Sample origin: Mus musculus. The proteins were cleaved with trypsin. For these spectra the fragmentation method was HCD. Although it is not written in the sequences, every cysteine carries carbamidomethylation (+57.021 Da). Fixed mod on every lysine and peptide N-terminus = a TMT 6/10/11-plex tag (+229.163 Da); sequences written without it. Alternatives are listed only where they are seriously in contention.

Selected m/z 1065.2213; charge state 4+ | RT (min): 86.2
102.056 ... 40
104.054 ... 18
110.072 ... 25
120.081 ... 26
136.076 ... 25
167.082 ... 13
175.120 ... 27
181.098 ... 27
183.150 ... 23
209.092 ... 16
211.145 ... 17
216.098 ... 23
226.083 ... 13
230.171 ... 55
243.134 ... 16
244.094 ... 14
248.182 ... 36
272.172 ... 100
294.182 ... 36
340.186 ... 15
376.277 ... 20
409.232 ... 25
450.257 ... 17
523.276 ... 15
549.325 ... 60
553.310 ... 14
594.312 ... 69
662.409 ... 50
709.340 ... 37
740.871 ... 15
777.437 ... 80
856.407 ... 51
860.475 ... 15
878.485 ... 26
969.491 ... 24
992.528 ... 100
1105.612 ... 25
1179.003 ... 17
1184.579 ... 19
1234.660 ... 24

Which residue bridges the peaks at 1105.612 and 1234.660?
Here the gap is 129.048, a match for glutamate (E) with its residue mass of 129.043.

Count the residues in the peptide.
The peptide is 34 residues long.

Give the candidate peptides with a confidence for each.
YGVLDTNIENMELT(+79.97)PLEQDDEDDDNTLFDANHPR
Certainty: 0.98

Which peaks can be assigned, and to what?
102.056 is E immonium, 104.054 is M immonium, 110.072 is H immonium, 120.081 is F immonium, 136.076 is Y immonium, 175.120 is y1, 183.150 is internal PL-CO, 211.145 is internal PL, 216.098 is internal TN, 226.083 is internal EN-H2O, 230.171 is intact tag, 243.134 is internal IE, 244.094 is internal EN, 272.172 is y2, 340.186 is internal PLE, 409.232 is y3, 450.257 is b2, 523.276 is y4, 549.325 is b3, 594.312 is y5, 662.409 is b4, 709.340 is y6, 777.437 is b5, 856.407 is y7, 860.475 is b6-H2O, 878.485 is b6, 969.491 is y8, 992.528 is b7, 1105.612 is b8, 1184.579 is y10, 1234.660 is b9

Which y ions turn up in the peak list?
y1, y2, y3, y4, y5, y6, y7, y8 and y10.